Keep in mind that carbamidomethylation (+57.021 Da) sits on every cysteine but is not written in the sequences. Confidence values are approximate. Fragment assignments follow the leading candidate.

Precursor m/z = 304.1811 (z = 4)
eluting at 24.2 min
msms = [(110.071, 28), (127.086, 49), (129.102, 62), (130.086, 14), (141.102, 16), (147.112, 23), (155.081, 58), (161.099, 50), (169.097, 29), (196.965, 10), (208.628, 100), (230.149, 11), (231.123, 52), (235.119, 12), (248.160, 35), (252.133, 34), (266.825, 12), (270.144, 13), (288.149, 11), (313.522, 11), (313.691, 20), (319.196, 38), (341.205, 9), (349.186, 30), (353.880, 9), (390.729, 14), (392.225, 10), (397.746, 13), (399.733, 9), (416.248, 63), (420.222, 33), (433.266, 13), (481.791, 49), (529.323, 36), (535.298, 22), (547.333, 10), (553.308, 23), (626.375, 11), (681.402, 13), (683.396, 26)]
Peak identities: [(147.112, "y1 +K"), (248.160, "y2 +T"), (319.196, "y3 +A"), (416.248, "y4 +P"), (208.628, "y4++"), (553.308, "y5 +H"), (681.402, "y6 +K"), (341.205, "y6++"), (397.746, "y7++ +L"), (433.266, "y8++ +A"), (481.791, "y9++ +P"), (353.880, "y10+++ +P"), (155.081, "b2 +PG"), (252.133, "b3 +P"), (349.186, "b4 +P"), (420.222, "b5 +A"), (399.733, "b8++ +LKH"), (266.825, "b8+++"), (129.102, "y1-H2O"), (130.086, "y1-NH3"), (230.149, "y2-H2O"), (535.298, "y5-H2O"), (390.729, "b8-H2O++"), (127.086, "a2"), (392.225, "a5"), (141.102, "int(PA-CO)"), (169.097, "int(PA)"), (235.119, "int(HP)"), (270.144, "int(PAT)"), (547.333, "int(PALKH)"), (110.071, "H immonium")]
Ranked matches: {"PGPPALKHPATK": "secure, 99%"}
Mods: none
Formula: C56H92N16O14
Monoisotopic mass: 1212.6979 Da
Intensity explained: 79%
Protein match: Interferon regulatory factor 2-binding protein 1 (IRF2BP1, Q8IU81)
Protein positions: 67-78
Order not fixed by the main ion series: P1-G2

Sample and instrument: Source organism: Homo sapiens. Fragmented by HCD.